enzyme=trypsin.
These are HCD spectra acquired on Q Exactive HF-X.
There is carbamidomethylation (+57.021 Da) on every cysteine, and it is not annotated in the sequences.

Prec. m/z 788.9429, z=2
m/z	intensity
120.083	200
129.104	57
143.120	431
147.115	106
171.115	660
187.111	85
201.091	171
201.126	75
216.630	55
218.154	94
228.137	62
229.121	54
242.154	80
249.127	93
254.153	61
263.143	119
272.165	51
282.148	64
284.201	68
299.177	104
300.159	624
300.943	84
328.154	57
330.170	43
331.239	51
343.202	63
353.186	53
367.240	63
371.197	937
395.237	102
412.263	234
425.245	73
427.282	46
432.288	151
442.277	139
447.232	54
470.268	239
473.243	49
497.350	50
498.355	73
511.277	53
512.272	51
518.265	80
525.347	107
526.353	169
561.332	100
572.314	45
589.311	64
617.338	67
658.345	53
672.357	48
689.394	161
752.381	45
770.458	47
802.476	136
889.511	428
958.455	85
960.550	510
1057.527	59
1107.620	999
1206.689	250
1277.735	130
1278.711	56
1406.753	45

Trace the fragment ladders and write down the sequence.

The neutral mass is 1575.871 Da for the 2+ precursor at m/z 788.9429.

Take water plus a proton (19.018) as the start and read the y series from the C-terminus:
y1 147.115: +128.097 = K
y2 218.154: +71.039 = A
y3 331.239: +113.085 = L/I
y4 432.288: +101.049 = T
y5 561.332: +129.044 = E
y6 689.394: +128.062 = Q
y7 802.476: +113.082 = L/I
y8 889.511: +87.035 = S
y9 960.550: +71.039 = A
y10 1107.620: +147.070 = F
y11 1206.689: +99.069 = V
y12 1277.735: +71.046 = A
MH+ minus the last y ion: 299.14 = a gap (could be L/I + W, in either order)

b-ion ladder, read starting at the N-terminus, from a single proton (1.007):
b2 171.115: +170.108 = a gap (could be A + V, or G + L/I, in either order)
b3 300.159: +129.044 = E
b4 371.197: +71.038 = A
b5 470.268: +99.071 = V
b6 617.338: +147.070 = F

From these steps alone: (170.108 Da)EAVFASLQETLAK. Leu and Ile weigh the same, so both are written L.

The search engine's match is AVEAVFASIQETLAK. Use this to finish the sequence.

AV weighs 170.106, for the gap of 170.108.
The peptide's calculated mass is 1575.851 Da.

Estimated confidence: 99%
Peak identities:
- imm F, 120.08
- y1-H2O, 129.10
- a2, 143.12
- y1, 147.12
- b2, 171.12
- internal-EA, 201.09
- y2-NH3, 201.13
- y2, 218.15
- internal-VE, 229.12
- internal-IQ, 242.15
- a3, 272.17
- b3-H2O, 282.15
- b3, 300.16
- y3, 331.24
- a4, 343.20
- b4-H2O, 353.19
- b4, 371.20
- y4, 432.29
- internal-EAVF, 447.23
- b5, 470.27
- y5, 561.33
- b6, 617.34
- y6, 689.39
- y7, 802.48
- y8, 889.51
- y9, 960.55
- y10, 1107.62
- y11, 1206.69
- y12, 1277.74